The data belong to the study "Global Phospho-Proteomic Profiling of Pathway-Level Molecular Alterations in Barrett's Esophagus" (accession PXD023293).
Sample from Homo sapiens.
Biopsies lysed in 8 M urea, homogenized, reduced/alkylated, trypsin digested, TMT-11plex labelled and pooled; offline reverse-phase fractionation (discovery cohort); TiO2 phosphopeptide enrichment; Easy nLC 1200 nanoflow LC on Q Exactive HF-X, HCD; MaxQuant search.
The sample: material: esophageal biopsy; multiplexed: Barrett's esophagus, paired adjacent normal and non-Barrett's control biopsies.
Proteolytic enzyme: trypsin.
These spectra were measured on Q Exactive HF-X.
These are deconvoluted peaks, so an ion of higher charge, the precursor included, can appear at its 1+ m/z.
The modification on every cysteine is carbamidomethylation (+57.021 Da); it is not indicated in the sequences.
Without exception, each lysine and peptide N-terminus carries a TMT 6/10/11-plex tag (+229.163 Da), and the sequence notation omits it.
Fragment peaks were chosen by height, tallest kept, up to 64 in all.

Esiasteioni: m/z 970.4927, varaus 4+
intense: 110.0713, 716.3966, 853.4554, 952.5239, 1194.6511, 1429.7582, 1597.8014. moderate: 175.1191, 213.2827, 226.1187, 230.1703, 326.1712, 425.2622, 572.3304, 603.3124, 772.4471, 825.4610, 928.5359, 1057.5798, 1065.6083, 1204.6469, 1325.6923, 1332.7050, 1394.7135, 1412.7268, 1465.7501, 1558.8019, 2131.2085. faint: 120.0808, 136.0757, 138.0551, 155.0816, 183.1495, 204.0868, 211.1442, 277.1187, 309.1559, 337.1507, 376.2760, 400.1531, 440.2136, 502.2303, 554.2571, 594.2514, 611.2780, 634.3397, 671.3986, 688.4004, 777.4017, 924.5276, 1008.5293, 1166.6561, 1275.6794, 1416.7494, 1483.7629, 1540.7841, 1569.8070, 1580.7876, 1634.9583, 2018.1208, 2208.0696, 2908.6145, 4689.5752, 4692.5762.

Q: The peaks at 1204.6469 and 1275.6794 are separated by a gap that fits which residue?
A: Gap: 71.0325 | Match: alanine (A) | Residue mass: 71.0371

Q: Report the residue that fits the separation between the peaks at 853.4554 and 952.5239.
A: That is a gap of 99.0685, so it matches valine (V) (residue mass 99.0684).

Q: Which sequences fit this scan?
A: GMNALHVLEMSANPLDNNGIEPGAFEGVTVFHIR (0.99)

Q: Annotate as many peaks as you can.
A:
175.1191 y1 +R
425.2622 y3 +HI
572.3304 y4 +F
671.3986 y5 +V
772.4471 y6 +T
928.5359 y8 +GV
1057.5798 y9 +E
1204.6469 y10 +F
1275.6794 y11 +A
1332.7050 y12 +G
1429.7582 y13 +P
1558.8019 y14 +E
603.3124 b4
716.3966 b5 +L
853.4554 b6 +H
952.5239 b7 +V
1065.6083 b8 +L
1194.6511 b9 +E
1325.6923 b10 +M
1412.7268 b11 +S
1483.7629 b12 +A
1597.8014 b13 +N
2208.0696 b19
1540.7841 y14-H2O
1394.7135 b11-H2O
1465.7501 b12-H2O
1580.7876 b13-NH3
688.4004 a5
825.4610 a6
924.5276 a7
1166.6561 a9
1569.8070 a13
155.0816 internal PG
183.1495 internal PL-CO
211.1442 internal PL
226.1187 internal PGA
277.1187 internal FE
326.1712 internal PLD
440.2136 internal NPLD
502.2303 internal PGAFE
554.2571 internal PLDNN
611.2780 internal PLDNNG
110.0713 immonium H
120.0808 immonium F
230.1703 tag ion